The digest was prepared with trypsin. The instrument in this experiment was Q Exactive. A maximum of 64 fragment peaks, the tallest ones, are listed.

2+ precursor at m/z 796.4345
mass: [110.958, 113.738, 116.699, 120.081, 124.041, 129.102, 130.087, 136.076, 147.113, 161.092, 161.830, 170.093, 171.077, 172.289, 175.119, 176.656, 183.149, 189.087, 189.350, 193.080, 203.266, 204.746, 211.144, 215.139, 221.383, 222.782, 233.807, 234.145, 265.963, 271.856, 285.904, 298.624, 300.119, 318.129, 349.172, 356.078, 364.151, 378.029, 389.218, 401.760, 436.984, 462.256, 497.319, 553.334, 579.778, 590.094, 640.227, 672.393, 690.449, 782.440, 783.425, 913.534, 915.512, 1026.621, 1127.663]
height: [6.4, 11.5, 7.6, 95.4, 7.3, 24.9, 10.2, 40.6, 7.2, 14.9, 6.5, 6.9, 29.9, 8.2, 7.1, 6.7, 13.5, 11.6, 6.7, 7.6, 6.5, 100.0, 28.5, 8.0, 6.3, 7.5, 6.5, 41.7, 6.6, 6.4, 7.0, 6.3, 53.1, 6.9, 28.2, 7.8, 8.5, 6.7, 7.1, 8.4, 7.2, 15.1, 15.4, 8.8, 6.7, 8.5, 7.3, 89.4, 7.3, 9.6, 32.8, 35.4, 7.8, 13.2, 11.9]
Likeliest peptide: TSEFTILQPIIDSK (near certain, 99%)
Molecular formula: C72H118N16O24; Theoretical neutral mass: 1590.8505 Da; Explained intensity: 61%; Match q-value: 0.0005
Fragment annotation: imm. F at 120.08, y1-H2O at 129.10, y1-NH3 at 130.09, y1 at 147.11, a2 at 161.09, b2-H2O at 171.08, internal-PI-CO at 183.15, b2 at 189.09, internal-PI at 211.14, internal-TI at 215.14, y2 at 234.15, b3-H2O at 300.12, b3 at 318.13, y3 at 349.17, internal-SEF at 364.15, y4 at 462.26, y6 at 672.39, y7-H2O at 782.44, y7-NH3 at 783.43, y8 at 913.53, y9 at 1026.62, y10 at 1127.66